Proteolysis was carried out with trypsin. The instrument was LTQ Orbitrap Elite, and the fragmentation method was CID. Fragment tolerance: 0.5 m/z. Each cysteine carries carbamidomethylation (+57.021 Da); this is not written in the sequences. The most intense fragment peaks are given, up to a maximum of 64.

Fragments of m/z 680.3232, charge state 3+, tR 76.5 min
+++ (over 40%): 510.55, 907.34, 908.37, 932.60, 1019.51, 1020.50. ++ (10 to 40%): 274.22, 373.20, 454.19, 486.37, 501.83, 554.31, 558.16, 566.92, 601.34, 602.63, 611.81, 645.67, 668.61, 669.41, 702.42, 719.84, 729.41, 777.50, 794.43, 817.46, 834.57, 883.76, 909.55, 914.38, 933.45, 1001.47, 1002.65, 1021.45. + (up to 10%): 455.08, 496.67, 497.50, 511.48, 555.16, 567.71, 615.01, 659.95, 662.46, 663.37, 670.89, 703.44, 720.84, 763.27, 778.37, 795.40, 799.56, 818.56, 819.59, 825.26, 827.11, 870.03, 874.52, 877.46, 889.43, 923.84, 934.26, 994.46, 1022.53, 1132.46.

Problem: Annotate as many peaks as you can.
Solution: [(274.22, "y2"), (373.20, "y3"), (454.19, "b7^2+"), (486.37, "y4"), (510.55, "y9^2+ or b8^2+"), (554.31, "b9^2+"), (566.92, "y10^2+"), (601.34, "y5"), (611.81, "b10^2+"), (702.42, "y6"), (703.44, "y6 13C"), (719.84, "b12^2+"), (777.50, "b13^2+"), (817.46, "y7"), (818.56, "y7 13C"), (874.52, "b15-H2O^2+"), (883.76, "b15^2+"), (889.43, "b7-H2O"), (907.34, "b7"), (908.37, "b7 13C"), (932.60, "y8"), (933.45, "y8 13C"), (1019.51, "y9"), (1020.50, "b8"), (1021.45, "b8 13C"), (1132.46, "y10")]

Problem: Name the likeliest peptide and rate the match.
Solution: YRDDEDIISDDTDIVVR
Match confidence: 0.99
Lower-ranked matches: none close